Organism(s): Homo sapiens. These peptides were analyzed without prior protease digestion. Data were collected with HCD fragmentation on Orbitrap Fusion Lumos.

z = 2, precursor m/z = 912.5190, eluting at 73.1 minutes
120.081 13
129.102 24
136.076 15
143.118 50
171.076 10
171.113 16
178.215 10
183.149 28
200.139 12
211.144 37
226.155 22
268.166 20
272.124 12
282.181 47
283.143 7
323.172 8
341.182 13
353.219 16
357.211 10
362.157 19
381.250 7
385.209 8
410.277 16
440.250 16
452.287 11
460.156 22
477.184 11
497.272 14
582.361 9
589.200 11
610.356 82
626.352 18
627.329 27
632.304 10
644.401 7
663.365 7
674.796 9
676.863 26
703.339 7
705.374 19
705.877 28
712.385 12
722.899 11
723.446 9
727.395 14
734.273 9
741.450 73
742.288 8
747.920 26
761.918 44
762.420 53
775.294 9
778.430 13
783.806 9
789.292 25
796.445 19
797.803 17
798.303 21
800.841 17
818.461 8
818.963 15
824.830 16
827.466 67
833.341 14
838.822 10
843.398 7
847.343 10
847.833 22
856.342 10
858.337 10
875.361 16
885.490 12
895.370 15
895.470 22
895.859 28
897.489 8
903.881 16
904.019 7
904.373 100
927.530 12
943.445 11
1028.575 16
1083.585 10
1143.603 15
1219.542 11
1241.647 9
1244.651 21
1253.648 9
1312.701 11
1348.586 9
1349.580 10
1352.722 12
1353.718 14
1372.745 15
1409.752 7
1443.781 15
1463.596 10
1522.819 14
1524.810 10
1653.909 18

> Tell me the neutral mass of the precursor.
1823.023 Da, calculated as (m/z − 1.00728) × 2.

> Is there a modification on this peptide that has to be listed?
None to report.

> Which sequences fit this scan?
AVPLAKTDTWPKDVGIL
Confidence in the match: 99%

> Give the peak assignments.
PKDVGI internal 610.356; y7 741.450; y15(2+) 827.466; b14(2+) 13C 762.420; a2 143.118; PLA internal 282.181; b14(2+) 761.918; y11 1244.651; b3 268.166; PLAKTD internal 626.352; y15 1653.909; b2 171.113; PLAK internal 410.277; y9 1028.575; b9-18(2+) 440.250; y13 1443.781; y15-18(2+) 13C 818.963; y12 1372.745; y10 1143.603; b14 1522.819; PKDVG internal 497.272; PKD internal 341.182; DVG internal 272.124; y8 927.530; b13(2+) 712.385; b5 452.287; b10 1083.585; y7-18 723.446; DVGI internal 385.209; y15-18(2+) 818.461; y6 644.401; b4 381.250

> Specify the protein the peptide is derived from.
Hydroxymethylglutaryl-CoA synthase, mitochondrial (HMGCS2, P54868), residues 41 to 57.

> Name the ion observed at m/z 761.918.
The identity of the m/z 761.918 peak is b14(2+): the first 14 residues (AVPLAKTDTWPKDV), charge 2+.